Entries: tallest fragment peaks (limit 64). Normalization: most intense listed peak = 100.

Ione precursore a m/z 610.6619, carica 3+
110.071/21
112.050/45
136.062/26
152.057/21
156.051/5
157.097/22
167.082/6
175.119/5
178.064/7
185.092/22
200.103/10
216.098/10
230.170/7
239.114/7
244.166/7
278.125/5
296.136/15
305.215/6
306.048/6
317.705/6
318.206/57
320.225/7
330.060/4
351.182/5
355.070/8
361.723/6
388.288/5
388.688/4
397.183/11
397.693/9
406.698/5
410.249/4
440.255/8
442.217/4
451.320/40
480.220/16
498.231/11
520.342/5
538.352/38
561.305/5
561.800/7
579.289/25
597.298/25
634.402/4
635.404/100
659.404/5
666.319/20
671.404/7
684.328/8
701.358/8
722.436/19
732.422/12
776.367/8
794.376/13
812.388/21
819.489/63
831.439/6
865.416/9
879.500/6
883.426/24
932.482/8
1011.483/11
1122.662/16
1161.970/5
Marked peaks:
451.320,y1
538.352,y2
635.404,y3
318.206,y3(2+)
722.436,y4
361.723,y4(2+)
819.489,y5
410.249,y5(2+)
296.136,b3
397.183,b4
498.231,b5
597.298,b6
684.328,b7
812.388,b8
406.698,b8(2+)
883.426,b9
442.217,b9(2+)
1011.483,b10
520.342,y2-H2O
278.125,b3-H2O
480.220,b5-H2O
579.289,b6-H2O
666.319,b7-H2O
794.376,b8-H2O
397.693,b8-H2O(2+)
865.416,b9-H2O
157.097,internal PS-CO
167.082,internal PS-H2O
185.092,internal PS
200.103,internal QA
216.098,internal SQ
239.114,internal HT
110.071,imm H
305.215,intact tag
Ranked matches:
1. SAHTTVSQAQPSPSK(+304.21) 99%
Modified residues: a TMTpro tag on K15
Chemical formula: C71[13C]7H129N21[15N]2O27
Theoretical neutral mass: 1828.9604 Da
Precursor mass error: +1.9 ppm
Intensity explained: 71%
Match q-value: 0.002

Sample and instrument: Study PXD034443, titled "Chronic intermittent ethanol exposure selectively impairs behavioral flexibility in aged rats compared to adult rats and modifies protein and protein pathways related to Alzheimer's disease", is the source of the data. This one is from Rattus norvegicus. Sample details: material: hippocampus; time: young adult (8 weeks old at start); extract: phosphopeptide enrichment; tmt mix: ethanol gavage and water gavage rats; fraction: 10. The protease here was trypsin. Instrument = Q Exactive HF.